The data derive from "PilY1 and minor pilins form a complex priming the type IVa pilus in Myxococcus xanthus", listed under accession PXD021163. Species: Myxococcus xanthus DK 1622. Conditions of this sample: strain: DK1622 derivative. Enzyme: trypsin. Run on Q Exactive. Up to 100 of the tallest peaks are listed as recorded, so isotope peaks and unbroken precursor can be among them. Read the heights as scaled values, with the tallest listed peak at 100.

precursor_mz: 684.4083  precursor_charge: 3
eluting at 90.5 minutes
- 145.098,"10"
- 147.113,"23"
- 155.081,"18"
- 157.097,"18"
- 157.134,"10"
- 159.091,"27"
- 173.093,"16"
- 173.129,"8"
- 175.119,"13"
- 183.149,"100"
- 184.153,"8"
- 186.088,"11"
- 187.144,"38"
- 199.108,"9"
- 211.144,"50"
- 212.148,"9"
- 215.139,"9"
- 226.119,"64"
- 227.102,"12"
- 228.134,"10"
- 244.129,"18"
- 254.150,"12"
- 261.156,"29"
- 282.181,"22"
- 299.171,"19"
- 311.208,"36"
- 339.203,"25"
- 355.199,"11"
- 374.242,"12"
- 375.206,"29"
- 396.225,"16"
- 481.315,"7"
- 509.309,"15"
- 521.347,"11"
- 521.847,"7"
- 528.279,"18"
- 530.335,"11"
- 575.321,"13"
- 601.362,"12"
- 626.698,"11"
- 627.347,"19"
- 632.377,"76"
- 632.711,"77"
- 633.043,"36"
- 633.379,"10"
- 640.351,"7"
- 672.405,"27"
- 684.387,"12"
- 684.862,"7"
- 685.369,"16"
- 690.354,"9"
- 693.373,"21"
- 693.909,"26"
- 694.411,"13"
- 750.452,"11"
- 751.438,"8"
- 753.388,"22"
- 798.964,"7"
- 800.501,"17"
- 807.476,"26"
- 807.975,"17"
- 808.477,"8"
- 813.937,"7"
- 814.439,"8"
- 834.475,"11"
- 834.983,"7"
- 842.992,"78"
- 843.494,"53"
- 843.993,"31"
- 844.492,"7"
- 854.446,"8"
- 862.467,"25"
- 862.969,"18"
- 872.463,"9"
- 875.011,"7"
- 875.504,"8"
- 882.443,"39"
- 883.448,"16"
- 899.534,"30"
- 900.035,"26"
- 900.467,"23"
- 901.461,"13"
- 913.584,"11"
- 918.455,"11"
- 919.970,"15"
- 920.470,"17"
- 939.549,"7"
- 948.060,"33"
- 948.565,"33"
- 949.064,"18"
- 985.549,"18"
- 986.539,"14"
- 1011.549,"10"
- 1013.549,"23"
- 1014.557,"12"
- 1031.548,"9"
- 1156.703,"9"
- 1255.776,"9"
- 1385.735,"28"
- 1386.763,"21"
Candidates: {"GVPLANLMVDKLKAAGVLNK": 0.99}
Modified residues: none; Monoisotopic mass: 2050.1973 Da; Mass error: +2.8 ppm; Explained intensity: 48%; Taxon: Myxococcus xanthus; Observed mass: 2050.203 Da; Stretches of unproven order: G1-V2, G16-V17
Peak assignments: 147.113 is y1; 157.097 is b2; 228.134 is internal AGV; 244.129 is y2-17; 254.150 is b3; 261.156 is y2; 282.181 is internal PLA; 299.171 is internal LAN; 374.242 is y3; 396.225 is internal PLAN; 509.309 is internal PLANL; 521.347 is y10^2; 521.847 is y10^2 13C; 530.335 is y5; 601.362 is y6; 632.377 is y18^3; 632.711 is y18^3 13C; 633.043 is y18^3 13C2; 633.379 is y18^3 13C3; 640.351 is internal PLANLM; 672.405 is y7; 693.909 is y13^2; 694.411 is y13^2 13C; 750.452 is y14^2; 798.964 is y15-17^2; 800.501 is y8; 807.476 is y15^2; 807.975 is y15^2 13C; 808.477 is y15^2 13C2; 834.475 is y16-17^2; 834.983 is y16-17^2 13C; 842.992 is y16^2; 843.494 is y16^2 13C; 843.993 is y16^2 13C2; 844.492 is y16^2 13C3; 899.534 is y17^2; 900.035 is y17^2 13C; 913.584 is y9; 939.549 is y18-17^2; 948.060 is y18^2; 948.565 is y18^2 13C; 949.064 is y18^2 13C2; 1156.703 is y11; 1255.776 is y12
Probably mixed in: REIEVWSLPGAIPEKIEVDVTPMK (4+, m/z 684.87): 375.206 is y3; 528.279 is b4; 575.321 is y5; 627.347 is b5; 690.354 is y6; 918.455 is y8; 1013.549 is b8; 1031.548 is y9; 1385.735 is y12